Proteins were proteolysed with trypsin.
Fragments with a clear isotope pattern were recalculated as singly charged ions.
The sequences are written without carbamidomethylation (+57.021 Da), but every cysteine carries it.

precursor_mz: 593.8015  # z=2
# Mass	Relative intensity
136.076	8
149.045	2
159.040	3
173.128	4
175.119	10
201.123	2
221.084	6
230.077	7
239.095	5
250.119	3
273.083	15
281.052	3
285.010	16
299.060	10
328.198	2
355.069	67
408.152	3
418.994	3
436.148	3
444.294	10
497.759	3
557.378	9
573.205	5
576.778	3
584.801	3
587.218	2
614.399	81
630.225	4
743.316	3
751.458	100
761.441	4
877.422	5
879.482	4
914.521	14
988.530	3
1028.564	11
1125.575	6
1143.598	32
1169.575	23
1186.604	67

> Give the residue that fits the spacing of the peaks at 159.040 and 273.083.
The two peaks differ by 114.043; this matches asparagine (N), residue mass 114.043.

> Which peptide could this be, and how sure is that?
(carb)-DNYHGLVGIR
How sure: high

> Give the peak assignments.
136.076 = Imm-Y, 159.040 = b1, 175.119 = y1, 273.083 = b2, 328.198 = y3-NH3, 408.152 = a3, 436.148 = b3, 444.294 = y4, 557.378 = y5, 573.205 = b4, 584.801 = prec-H2O^2, 614.399 = y6, 630.225 = b5, 743.316 = b6, 751.458 = y7, 914.521 = y8, 1028.564 = y9, 1186.604 = prec

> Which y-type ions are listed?
y1, y4, y5, y6, y7, y8 and y9.

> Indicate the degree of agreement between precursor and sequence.
The m/z should be 593.8018 in theory, so the error is -0.5 ppm.